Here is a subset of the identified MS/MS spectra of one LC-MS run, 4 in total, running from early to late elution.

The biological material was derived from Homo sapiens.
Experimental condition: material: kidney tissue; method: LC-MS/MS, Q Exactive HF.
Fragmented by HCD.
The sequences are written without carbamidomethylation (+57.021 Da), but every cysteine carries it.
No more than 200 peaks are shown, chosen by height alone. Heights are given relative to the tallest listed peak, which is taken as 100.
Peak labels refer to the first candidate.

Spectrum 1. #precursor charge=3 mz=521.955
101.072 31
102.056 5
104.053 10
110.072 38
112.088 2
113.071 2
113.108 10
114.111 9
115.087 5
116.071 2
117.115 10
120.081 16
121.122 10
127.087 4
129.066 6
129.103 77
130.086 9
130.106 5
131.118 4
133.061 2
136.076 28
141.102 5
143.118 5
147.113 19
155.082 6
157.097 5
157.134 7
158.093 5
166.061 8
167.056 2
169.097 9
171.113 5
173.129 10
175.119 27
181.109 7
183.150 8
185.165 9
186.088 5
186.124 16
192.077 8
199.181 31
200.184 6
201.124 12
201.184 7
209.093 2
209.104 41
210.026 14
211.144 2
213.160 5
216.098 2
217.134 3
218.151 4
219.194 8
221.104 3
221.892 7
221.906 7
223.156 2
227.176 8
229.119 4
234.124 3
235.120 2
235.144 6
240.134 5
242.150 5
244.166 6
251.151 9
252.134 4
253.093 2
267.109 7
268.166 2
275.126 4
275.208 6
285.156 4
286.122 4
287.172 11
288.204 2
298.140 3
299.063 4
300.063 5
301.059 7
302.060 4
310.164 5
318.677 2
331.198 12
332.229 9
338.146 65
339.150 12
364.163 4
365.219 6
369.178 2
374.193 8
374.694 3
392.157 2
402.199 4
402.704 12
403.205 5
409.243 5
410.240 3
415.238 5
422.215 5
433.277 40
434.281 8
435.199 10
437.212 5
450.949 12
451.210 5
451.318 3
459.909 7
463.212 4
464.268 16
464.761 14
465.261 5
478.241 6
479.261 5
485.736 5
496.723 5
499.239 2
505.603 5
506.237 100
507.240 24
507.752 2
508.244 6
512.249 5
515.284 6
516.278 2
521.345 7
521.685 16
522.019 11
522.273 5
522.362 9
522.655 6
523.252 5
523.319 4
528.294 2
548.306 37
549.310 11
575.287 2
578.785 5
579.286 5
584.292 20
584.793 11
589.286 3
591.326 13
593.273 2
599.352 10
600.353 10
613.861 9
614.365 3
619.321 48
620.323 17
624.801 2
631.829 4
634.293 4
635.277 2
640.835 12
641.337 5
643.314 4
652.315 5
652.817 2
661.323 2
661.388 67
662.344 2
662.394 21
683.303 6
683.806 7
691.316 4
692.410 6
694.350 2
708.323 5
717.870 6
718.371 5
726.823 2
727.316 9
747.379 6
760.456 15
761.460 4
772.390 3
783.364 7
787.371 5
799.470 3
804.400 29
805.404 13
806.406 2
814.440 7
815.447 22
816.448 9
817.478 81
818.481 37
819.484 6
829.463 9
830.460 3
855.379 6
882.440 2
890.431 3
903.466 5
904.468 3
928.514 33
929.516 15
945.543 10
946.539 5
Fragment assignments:
| m/z | ion |
|---|---|
| 101.072 | Imm-Q |
| 102.056 | Imm-E |
| 110.072 | Imm-H |
| 129.103 | y1-H2O |
| 130.086 | y1-NH3 |
| 130.106 | y1-H2O M+1 |
| 141.102 | int. PA-CO |
| 147.113 | y1 |
| 157.097 | int. GV |
| 158.093 | int. QG-CO |
| 169.097 | int. PA |
| 181.109 | a2 |
| 185.165 | int. VL-CO |
| 186.088 | int. QG |
| 186.124 | int. GK |
| 201.124 | int. LD-CO |
| 209.104 | b2 |
| 213.160 | int. VL |
| 229.119 | int. LD |
| 242.150 | int. IQ |
| 267.109 | int. HE |
| 275.208 | y2 |
| 285.156 | int. QGV |
| 287.172 | int. TGK |
| 298.140 | int. EPA |
| 310.164 | b6++ |
| 331.198 | y6++ |
| 332.229 | y3 |
| 338.146 | b3 |
| 339.150 | b3 M+1 |
| 364.163 | int. HEP |
| 374.193 | b7++ |
| 374.694 | b7++ M+1 |
| 402.199 | int. DTGK |
| 402.704 | b8++ |
| 403.205 | b8++ M+1 |
| 409.243 | y8++ |
| 410.240 | int. PAIQ |
| 433.277 | y4 |
| 434.281 | y4 M+1 |
| 435.199 | b4 |
| 464.268 | y9-H2O++ |
| 464.761 | y9-NH3++ |
| 465.261 | y9-NH3++ M+1 |
| 478.241 | a5 |
| 506.237 | b5 |
| 507.240 | b5 M+1 |
| 508.244 | b5 M+2 |
| 516.278 | parent-NH3+++ |
| 548.306 | y5 |
| 549.310 | y5 M+1 |
| 591.326 | a6 |
| 613.861 | y12++ |
| 614.365 | y12++ M+1 |
| 619.321 | b6 |
| 620.323 | b6 M+1 |
| 661.388 | y6 |
| 662.394 | y6 M+1 |
| 747.379 | b7 |
| 760.456 | y7 |
| 761.460 | y7 M+1 |
| 787.371 | b8-NH3 |
| 799.470 | y8-H2O |
| 804.400 | b8 |
| 805.404 | b8 M+1 |
| 806.406 | b8 M+2 |
| 817.478 | y8 |
| 818.481 | y8 M+1 |
| 819.484 | y8 M+2 |
| 903.466 | b9 |
| 904.468 | b9 M+1 |
| 928.514 | y9-NH3 |
| 929.516 | y9-NH3 M+1 |
| 945.543 | y9 |
| 946.539 | y9 M+1 |
Putative peptide: AHEPAIQGVLDTGKK
ID confidence: 99%
Calculated monoisotopic mass: 1562.8417 Da | Share of listed intensity explained: 61% | Backbone bonds with an ion: 13 of 14 | Observed mass: 1562.843 Da

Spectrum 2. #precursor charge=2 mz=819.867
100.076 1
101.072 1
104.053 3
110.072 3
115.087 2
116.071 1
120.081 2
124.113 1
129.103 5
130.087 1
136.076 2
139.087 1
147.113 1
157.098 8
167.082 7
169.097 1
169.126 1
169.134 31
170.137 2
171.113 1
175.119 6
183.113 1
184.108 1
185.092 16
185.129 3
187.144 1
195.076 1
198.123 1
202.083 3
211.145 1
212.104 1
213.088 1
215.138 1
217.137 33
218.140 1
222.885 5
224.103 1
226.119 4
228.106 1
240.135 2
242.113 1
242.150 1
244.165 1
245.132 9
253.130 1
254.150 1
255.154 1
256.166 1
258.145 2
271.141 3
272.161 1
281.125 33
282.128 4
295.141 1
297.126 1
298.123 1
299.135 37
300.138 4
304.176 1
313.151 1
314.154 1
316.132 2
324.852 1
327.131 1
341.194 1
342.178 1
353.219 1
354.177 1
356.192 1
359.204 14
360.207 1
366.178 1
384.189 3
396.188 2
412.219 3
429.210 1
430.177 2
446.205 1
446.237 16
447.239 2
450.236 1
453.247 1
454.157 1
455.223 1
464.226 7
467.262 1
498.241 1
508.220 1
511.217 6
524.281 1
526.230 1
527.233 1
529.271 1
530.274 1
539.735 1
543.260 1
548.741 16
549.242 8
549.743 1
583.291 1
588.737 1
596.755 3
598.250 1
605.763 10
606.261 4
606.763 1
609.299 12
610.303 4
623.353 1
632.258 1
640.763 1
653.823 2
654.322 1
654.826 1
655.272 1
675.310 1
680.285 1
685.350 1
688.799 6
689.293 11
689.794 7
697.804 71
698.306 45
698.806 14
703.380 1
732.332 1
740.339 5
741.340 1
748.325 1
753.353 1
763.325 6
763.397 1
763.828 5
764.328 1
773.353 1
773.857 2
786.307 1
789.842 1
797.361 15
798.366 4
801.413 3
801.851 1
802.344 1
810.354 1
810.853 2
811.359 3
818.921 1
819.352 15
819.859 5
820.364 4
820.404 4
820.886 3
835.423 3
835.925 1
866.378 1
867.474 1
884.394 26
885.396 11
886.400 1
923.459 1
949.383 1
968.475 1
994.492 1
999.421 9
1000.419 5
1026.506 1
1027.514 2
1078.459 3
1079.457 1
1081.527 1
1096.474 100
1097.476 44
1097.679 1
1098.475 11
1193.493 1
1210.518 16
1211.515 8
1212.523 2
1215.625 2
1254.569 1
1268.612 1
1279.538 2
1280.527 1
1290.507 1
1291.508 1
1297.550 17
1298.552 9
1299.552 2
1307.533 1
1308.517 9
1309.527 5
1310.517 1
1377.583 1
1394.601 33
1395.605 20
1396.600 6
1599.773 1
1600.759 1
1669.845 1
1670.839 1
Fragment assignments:
| m/z | ion |
|---|---|
| 104.053 | Imm-M |
| 136.076 | Imm-Y |
| 157.098 | int. PS-CO |
| 167.082 | int. PS-H2O |
| 175.119 | y1 |
| 184.108 | int. NP-CO |
| 185.092 | int. PS |
| 202.083 | int. SN |
| 212.104 | int. NP |
| 213.088 | int. PD |
| 217.137 | a2 |
| 218.140 | a2 M+1 |
| 245.132 | b2 |
| 281.125 | int. PSN-H2O |
| 282.128 | int. PSN-H2O M+1 |
| 298.123 | int. MPS-H2O |
| 299.135 | int. PSN |
| 300.138 | int. PSN M+1 |
| 316.132 | int. MPS |
| 327.131 | int. NPD |
| 341.194 | y3-H2O |
| 342.178 | y3-NH3 |
| 359.204 | y3 |
| 360.207 | y3 M+1 |
| 396.188 | int. PSNP |
| 430.177 | int. MPSN |
| 446.237 | y4 |
| 447.239 | y4 M+1 |
| 511.217 | int. PSNPD |
| 526.230 | b5-NH3 |
| 539.735 | y10-H2O++ |
| 543.260 | b5 |
| 548.741 | y10++ |
| 549.242 | y10++ M+1 |
| 549.743 | y10++ M+2 |
| 596.755 | y11-H2O++ |
| 598.250 | int. PSNPDS |
| 605.763 | y11++ |
| 606.261 | y11++ M+1 |
| 606.763 | y11++ M+2 |
| 609.299 | y5 |
| 610.303 | y5 M+1 |
| 640.763 | y12-NH3++ |
| 688.799 | y13-H2O++ |
| 689.293 | y13-NH3++ |
| 689.794 | y13-NH3++ M+1 |
| 697.804 | y13++ |
| 698.306 | y13++ M+1 |
| 698.806 | y13++ M+2 |
| 740.339 | y6 |
| 741.340 | y6 M+1 |
| 763.325 | y14++ |
| 763.828 | y14++ M+1 |
| 764.328 | y14++ M+2 |
| 797.361 | y7 |
| 798.366 | y7 M+1 |
| 811.359 | parent-NH3++ |
| 866.378 | y8-H2O |
| 884.394 | y8 |
| 885.396 | y8 M+1 |
| 886.400 | y8 M+2 |
| 999.421 | y9 |
| 1000.419 | y9 M+1 |
| 1078.459 | y10-H2O |
| 1079.457 | y10-H2O M+1 |
| 1096.474 | y10 |
| 1097.476 | y10 M+1 |
| 1098.475 | y10 M+2 |
| 1193.493 | b11 |
| 1210.518 | y11 |
| 1211.515 | y11 M+1 |
| 1212.523 | y11 M+2 |
| 1279.538 | y12-H2O |
| 1297.550 | y12 |
| 1298.552 | y12 M+1 |
| 1299.552 | y12 M+2 |
| 1377.583 | b13 |
| 1394.601 | y13 |
| 1395.605 | y13 M+1 |
| 1396.600 | y13 M+2 |
Putative peptide: LMPSNPDSGMYSPSR
ID confidence: 99%
Calculated monoisotopic mass: 1637.7178 Da | Share of listed intensity explained: 78% | Backbone bonds with an ion: 14 of 14 | Observed mass: 1637.719 Da

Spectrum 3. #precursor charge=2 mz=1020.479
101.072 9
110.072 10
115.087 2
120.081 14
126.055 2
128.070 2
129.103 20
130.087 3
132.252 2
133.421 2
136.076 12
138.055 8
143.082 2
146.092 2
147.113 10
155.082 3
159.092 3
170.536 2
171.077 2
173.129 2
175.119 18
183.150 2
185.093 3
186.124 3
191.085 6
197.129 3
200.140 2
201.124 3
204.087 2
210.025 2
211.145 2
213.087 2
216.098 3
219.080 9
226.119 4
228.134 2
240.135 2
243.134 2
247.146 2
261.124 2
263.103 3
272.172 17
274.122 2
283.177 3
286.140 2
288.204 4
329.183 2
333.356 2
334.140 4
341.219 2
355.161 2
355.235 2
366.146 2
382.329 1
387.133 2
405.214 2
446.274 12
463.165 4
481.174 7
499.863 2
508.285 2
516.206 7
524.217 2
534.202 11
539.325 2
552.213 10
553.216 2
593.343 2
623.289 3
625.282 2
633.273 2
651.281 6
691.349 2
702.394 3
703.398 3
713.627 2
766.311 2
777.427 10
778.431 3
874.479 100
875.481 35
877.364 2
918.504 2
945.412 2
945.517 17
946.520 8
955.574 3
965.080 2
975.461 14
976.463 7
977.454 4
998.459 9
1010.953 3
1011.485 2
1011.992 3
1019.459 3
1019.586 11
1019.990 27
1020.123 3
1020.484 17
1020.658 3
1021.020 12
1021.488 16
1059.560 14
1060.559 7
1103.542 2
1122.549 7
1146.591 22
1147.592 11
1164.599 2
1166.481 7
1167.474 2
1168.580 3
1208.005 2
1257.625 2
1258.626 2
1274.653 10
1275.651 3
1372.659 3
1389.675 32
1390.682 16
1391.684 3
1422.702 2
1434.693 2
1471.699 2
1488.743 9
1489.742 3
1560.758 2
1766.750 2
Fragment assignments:
| m/z | ion |
|---|---|
| 101.072 | Imm-Q |
| 120.081 | Imm-F |
| 175.119 | y1 |
| 185.093 | int. PS |
| 191.085 | a2 |
| 216.098 | int. QS |
| 219.080 | b2 |
| 263.103 | int. FD |
| 286.140 | int. DAV |
| 288.204 | y2 |
| 334.140 | int. FDA |
| 366.146 | b3 |
| 446.274 | y4 |
| 463.165 | b4-H2O |
| 481.174 | b4 |
| 524.217 | a5 |
| 534.202 | b5-H2O |
| 552.213 | b5 |
| 553.216 | b5 M+1 |
| 593.343 | y5 |
| 623.289 | a6 |
| 633.273 | b6-H2O |
| 651.281 | b6 |
| 766.311 | b7 |
| 777.427 | y7 |
| 778.431 | y7 M+1 |
| 874.479 | y8 |
| 875.481 | y8 M+1 |
| 945.517 | y9 |
| 946.520 | y9 M+1 |
| 1020.484 | parent++ |
| 1059.560 | y10 |
| 1060.559 | y10 M+1 |
| 1146.591 | y11 |
| 1147.592 | y11 M+1 |
| 1166.481 | b11 |
| 1167.474 | b11 M+1 |
| 1257.625 | y12-NH3 |
| 1258.626 | y12-NH3 M+1 |
| 1274.653 | y12 |
| 1275.651 | y12 M+1 |
| 1372.659 | y13-NH3 |
| 1389.675 | y13 |
| 1390.682 | y13 M+1 |
| 1391.684 | y13 M+2 |
| 1488.743 | y14 |
| 1489.742 | y14 M+1 |
Putative peptide: SMFDAVDQSNAPPSFGTLR
ID confidence: 99%
Calculated monoisotopic mass: 2038.9418 Da | Share of listed intensity explained: 59% | Backbone bonds with an ion: 15 of 18 | Observed mass: 2038.943 Da

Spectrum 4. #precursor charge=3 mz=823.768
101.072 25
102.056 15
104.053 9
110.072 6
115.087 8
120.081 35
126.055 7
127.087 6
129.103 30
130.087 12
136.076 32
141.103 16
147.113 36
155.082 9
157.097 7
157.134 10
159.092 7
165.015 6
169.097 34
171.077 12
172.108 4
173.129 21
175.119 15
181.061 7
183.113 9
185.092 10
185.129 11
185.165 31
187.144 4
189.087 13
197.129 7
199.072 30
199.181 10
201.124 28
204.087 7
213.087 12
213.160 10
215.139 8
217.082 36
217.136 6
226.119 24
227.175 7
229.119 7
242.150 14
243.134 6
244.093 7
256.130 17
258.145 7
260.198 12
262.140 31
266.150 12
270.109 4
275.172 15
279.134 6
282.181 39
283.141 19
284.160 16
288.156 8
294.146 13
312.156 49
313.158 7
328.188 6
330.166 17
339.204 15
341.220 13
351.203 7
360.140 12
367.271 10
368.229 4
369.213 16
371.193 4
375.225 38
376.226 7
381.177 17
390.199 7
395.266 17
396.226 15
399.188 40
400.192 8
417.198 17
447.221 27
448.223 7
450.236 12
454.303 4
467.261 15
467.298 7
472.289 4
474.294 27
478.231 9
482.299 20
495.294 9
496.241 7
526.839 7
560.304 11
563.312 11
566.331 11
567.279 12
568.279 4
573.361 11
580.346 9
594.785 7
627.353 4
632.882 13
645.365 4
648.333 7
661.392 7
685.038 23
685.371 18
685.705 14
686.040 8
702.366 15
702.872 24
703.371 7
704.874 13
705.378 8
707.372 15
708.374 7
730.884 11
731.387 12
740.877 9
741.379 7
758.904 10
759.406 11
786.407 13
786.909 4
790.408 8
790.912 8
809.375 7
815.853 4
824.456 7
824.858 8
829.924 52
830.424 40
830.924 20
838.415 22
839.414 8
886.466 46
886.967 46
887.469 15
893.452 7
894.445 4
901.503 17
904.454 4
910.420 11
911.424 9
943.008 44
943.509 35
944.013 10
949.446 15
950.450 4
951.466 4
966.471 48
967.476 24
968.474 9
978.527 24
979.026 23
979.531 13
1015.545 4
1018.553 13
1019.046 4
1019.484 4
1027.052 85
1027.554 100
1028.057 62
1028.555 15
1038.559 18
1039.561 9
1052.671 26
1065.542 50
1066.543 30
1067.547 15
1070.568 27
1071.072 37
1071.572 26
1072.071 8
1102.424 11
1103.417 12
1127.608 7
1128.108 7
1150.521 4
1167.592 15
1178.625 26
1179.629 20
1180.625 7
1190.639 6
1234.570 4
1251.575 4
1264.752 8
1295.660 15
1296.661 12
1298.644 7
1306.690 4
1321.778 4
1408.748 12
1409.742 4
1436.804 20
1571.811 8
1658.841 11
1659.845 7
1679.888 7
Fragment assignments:
| m/z | ion |
|---|---|
| 101.072 | Imm-Q |
| 102.056 | a1 |
| 110.072 | Imm-H |
| 129.103 | y1-H2O |
| 130.087 | y1-NH3 |
| 136.076 | Imm-Y |
| 141.103 | int. PA-CO |
| 147.113 | y1 |
| 157.097 | int. SP-CO |
| 157.134 | int. AL-CO |
| 169.097 | int. PA |
| 173.129 | int. SI-CO |
| 183.113 | int. SI-H2O |
| 185.092 | int. SP |
| 185.129 | int. AL |
| 185.165 | int. VL-CO |
| 189.087 | a2 |
| 199.072 | b2-H2O |
| 199.181 | int. LL-CO |
| 201.124 | int. SI |
| 213.160 | int. VL |
| 217.082 | b2 |
| 227.175 | int. LL |
| 229.119 | int. EV |
| 242.150 | int. LQ |
| 256.130 | int. SPA |
| 262.140 | y2 |
| 282.181 | int. PAL |
| 288.156 | int. SIS |
| 312.156 | b3-H2O |
| 313.158 | b3-H2O M+1 |
| 328.188 | int. EVV |
| 330.166 | b3 |
| 369.213 | int. ISPA |
| 371.193 | int. LQE |
| 375.225 | y3 |
| 376.226 | y3 M+1 |
| 395.266 | int. PALL |
| 399.188 | b4-H2O |
| 400.192 | b4-H2O M+1 |
| 417.198 | b4 |
| 474.294 | y4 |
| 482.299 | int. PALLS |
| 496.241 | b5-H2O |
| 567.279 | b6-H2O |
| 568.279 | b6-H2O M+1 |
| 573.361 | y5 |
| 645.365 | int. PALLSY |
| 648.333 | y11++ |
| 704.874 | y12++ |
| 705.378 | y12++ M+1 |
| 786.407 | y13++ |
| 786.909 | y13++ M+1 |
| 829.924 | y14++ |
| 830.424 | y14++ M+1 |
| 830.924 | y14++ M+2 |
| 886.466 | y15++ |
| 886.967 | y15++ M+1 |
| 887.469 | y15++ M+2 |
| 901.503 | y8 |
| 943.008 | y16++ |
| 943.509 | y16++ M+1 |
| 944.013 | y16++ M+2 |
| 978.527 | y17++ |
| 979.026 | y17++ M+1 |
| 979.531 | y17++ M+2 |
| 1027.052 | y18++ |
| 1027.554 | y18++ M+1 |
| 1028.057 | y18++ M+2 |
| 1028.555 | y18++ M+3 |
| 1038.559 | y9 |
| 1039.561 | y9 M+1 |
| 1070.568 | y19++ |
| 1071.072 | y19++ M+1 |
| 1071.572 | y19++ M+2 |
| 1072.071 | y19++ M+3 |
| 1167.592 | y10 |
| 1295.660 | y11 |
| 1296.661 | y11 M+1 |
| 1408.748 | y12 |
| 1409.742 | y12 M+1 |
| 1571.811 | y13 |
| 1658.841 | y14 |
| 1659.845 | y14 M+1 |
Putative peptide: ESISPALLSYLQEHAQEVVLDK
ID confidence: 99%
Calculated monoisotopic mass: 2468.2799 Da | Share of listed intensity explained: 58% | Backbone bonds with an ion: 18 of 21 | Observed mass: 2468.282 Da